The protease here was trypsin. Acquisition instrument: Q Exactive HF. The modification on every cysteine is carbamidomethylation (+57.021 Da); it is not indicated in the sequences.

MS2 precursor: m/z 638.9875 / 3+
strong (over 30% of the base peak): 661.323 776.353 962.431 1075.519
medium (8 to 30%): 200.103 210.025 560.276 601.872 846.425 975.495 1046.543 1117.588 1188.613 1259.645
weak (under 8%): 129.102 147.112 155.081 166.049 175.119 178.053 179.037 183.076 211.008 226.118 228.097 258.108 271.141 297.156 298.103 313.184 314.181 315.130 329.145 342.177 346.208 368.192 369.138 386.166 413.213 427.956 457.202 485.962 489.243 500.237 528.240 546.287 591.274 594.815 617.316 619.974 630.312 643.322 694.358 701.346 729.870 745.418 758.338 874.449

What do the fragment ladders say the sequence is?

Precursor neutral mass is 1913.941 Da (m/z 638.9875, charge state 3+).

The y ions, taken from the C-terminus, build up from water plus a proton (19.018):
y1 147.112: +128.094 = K
y3 346.208: +199.096 = maybe A + Q; order not shown
y5 546.287: +200.079 = maybe A + E; order not shown
y6 617.316: +71.029 = A
y7 745.418: +128.102 = K
y8 874.449: +129.031 = E
y9 975.495: +101.046 = T
y10 1046.543: +71.048 = A
y11 1117.588: +71.045 = A
y12 1188.613: +71.025 = A
y13 1259.645: +71.032 = A
End of the y ladder to MH+: 655.30 = a stretch that the mass alone does not identify

b series from the N-terminal end, starting value H+ (1.007):
b2 200.103: +199.096 = maybe A + Q; order not shown
b3 315.130: +115.027 = D
b4 386.166: +71.036 = A
b5 457.202: +71.036 = A
b6 528.240: +71.038 = A

Given the precursor mass, the b ion at 528.240 and the y ion at 1259.645 break bonds that are 128.07 apart: maybe Q, or A + G; order not shown

From these steps alone: [199.096]DAAA[128.07]AAAATEKA[200.079][199.096]K.

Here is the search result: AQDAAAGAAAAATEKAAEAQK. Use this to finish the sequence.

199.096 = AQ (calculated 199.096)
128.07 = GA (calculated 128.059)
200.079 = AE (calculated 200.080)
199.096 = AQ (calculated 199.096)
Peptide mass: 1913.944 Da (calculated).

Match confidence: 0.99
Peak assignments: 129.102 y1-18, 147.112 y1, 183.076 b2-17, 200.103 b2, 258.108 internal DAA, 271.141 internal AAAG, 298.103 b3-17, 315.130 b3, 329.145 internal EAQ, 346.208 y3, 369.138 b4-17, 386.166 b4, 457.202 b5, 528.240 b6, 546.287 y5, 594.815 y12^2, 617.316 y6, 694.358 y15^2, 729.870 y16^2, 745.418 y7, 874.449 y8, 975.495 y9, 1046.543 y10, 1117.588 y11, 1188.613 y12, 1259.645 y13